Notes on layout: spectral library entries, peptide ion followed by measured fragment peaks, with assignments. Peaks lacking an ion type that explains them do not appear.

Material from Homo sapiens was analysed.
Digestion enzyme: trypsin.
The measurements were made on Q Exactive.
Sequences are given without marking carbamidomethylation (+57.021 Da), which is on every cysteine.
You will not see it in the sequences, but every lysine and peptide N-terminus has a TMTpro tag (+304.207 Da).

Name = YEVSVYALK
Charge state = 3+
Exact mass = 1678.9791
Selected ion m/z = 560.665
451.318 (97) <y(1)>
468.271 (7) <b(1)>
564.402 (74) <y(2)>
597.318 (23) <b(2)>
635.439 (45) <y(3)>
696.386 (28) <b(3)>
765.407 (100) <b(4)-H2O>
783.418 (56) <b(4)>
798.501 (31) <y(4)>
864.476 (38) <b(5)-H2O>
882.485 (71) <b(5)>
ID confidence: 99%

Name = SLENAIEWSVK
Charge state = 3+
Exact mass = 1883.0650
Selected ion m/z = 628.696
451.319 (82) <y(1)>
505.333 (8) <b(2)>
550.387 (46) <y(2)>
634.372 (15) <b(3)>
637.419 (51) <y(3)>
748.413 (34) <b(4)>
819.451 (100) <b(5)>
823.498 (32) <y(4)>
932.536 (33) <b(6)>
952.544 (20) <y(5)>
1061.578 (73) <b(7)>
ID confidence: 99%

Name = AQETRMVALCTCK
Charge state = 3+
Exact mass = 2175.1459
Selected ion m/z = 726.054
305.214 (95) <intact tag>
376.249 (44) <b(1)>
451.318 (45) <y(1)>
504.313 (19) <b(2)>
611.349 (43) <y(2)>
633.351 (95) <b(3)>
712.395 (90) <y(3)>
872.426 (59) <y(4)>
1004.515 (53) <b(6)-NH3>
1056.548 (56) <y(6)>
1304.727 (100) <b(9)>
ID confidence: 99%

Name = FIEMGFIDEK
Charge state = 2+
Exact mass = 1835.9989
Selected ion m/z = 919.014
305.214 (25) <intact tag>
424.288 (24) <a(1)>
452.283 (79) <b(1)>
565.368 (46) <b(2)>
580.362 (62) <y(2)>
694.406 (99) <b(3)>
808.471 (20) <y(4)>
825.450 (40) <b(4)>
882.469 (33) <b(5)>
1012.565 (41) <y(6)>
1143.609 (56) <y(7)>
1257.647 (100) <b(8)>
1272.645 (66) <y(8)>
1385.729 (76) <y(9)>
ID confidence: 90%

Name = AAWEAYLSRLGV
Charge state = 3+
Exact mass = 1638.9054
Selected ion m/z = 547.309
376.251 (24) <b(1)>
447.289 (64) <b(2)>
531.324 (65) <y(5)>
633.364 (43) <b(3)>
644.408 (87) <y(6)>
762.411 (58) <b(4)>
807.471 (100) <y(7)>
833.446 (42) <b(5)>
878.509 (42) <y(8)>
ID confidence: 99%

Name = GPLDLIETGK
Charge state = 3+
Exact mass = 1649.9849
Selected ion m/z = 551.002
451.319 (19) <y(1)>
508.341 (40) <y(2)>
609.389 (29) <y(3)>
687.399 (100) <b(4)>
738.429 (18) <y(4)>
800.483 (90) <b(5)>
ID confidence: 99%